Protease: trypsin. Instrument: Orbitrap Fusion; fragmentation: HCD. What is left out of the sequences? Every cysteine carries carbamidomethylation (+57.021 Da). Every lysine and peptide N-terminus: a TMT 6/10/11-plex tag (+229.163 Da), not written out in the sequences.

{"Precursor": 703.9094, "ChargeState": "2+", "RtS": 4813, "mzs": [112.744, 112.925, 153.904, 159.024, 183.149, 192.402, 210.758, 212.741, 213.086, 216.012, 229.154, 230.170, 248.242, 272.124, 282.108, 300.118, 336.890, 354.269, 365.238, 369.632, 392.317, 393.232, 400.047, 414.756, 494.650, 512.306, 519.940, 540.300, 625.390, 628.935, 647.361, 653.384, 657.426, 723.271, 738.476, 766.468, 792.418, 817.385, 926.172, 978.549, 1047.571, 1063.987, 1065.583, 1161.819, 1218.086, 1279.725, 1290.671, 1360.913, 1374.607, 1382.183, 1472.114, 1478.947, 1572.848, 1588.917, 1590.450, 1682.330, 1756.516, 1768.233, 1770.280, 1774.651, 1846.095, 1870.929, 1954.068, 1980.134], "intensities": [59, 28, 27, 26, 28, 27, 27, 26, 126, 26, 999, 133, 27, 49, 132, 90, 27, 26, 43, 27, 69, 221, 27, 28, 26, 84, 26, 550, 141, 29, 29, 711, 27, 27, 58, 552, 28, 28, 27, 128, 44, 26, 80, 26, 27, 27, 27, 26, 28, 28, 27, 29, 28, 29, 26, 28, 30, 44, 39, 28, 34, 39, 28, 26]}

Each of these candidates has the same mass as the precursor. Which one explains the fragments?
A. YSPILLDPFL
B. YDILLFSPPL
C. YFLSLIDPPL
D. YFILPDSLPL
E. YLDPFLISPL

Best fit: D
The matched b and y ions number 1 for A, 2 for B, 4 for C, 7 for D and 3 for E.

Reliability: 99%
Peak assignments:
229.154	y2
653.384	b3
766.468	b4
540.300	b2
393.232	b1
625.390	a3
230.170	tag ion
282.108	internal PDS-H2O
978.549	b6
213.086	internal PD
300.118	internal PDS
512.306	a2
1065.583	b7
738.476	a4
1047.571	b7-H2O
365.238	a1